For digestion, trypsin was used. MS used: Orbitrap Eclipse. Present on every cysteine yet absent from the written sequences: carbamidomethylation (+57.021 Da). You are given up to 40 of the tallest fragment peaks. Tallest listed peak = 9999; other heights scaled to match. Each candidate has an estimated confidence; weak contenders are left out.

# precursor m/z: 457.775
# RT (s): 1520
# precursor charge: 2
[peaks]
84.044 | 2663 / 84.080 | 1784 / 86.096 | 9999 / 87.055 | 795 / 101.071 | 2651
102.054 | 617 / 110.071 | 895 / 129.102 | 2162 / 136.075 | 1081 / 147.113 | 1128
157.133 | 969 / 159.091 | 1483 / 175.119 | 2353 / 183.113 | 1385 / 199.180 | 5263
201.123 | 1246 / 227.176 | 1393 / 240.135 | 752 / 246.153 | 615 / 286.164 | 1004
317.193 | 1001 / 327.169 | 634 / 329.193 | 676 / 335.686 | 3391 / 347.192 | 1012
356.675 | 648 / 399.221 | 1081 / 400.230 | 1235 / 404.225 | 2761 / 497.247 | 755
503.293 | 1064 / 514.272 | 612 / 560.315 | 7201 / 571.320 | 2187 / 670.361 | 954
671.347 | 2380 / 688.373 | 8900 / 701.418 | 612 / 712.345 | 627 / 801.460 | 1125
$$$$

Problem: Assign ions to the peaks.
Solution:
immonium Q-NH3	84.044
immonium L/I	86.096
immonium Q	101.071
y1	175.119
a2	199.180
b2	227.176
y2	246.153
y3	317.193
y7-H2O(2+)	335.686
y4	404.225
y5	503.293
y6	560.315
y7-H2O	670.361
y7-NH3	671.347
y7	688.373
y8	801.460

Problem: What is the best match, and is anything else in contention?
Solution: LLQGVSAAR
Posterior probability: 99%

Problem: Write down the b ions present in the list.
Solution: b2.

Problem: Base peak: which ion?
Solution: At m/z 86.096: immonium L/I, corresponding to the immonium ion of leucine or isoleucine.

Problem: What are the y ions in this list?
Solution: y1, y2, y3, y4, y5, y6, y7 and y8.

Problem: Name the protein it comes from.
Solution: AP2 domain transcription factor AP2XII-4 (AP2XII4, A0A125YU40), residues 1829 to 1837.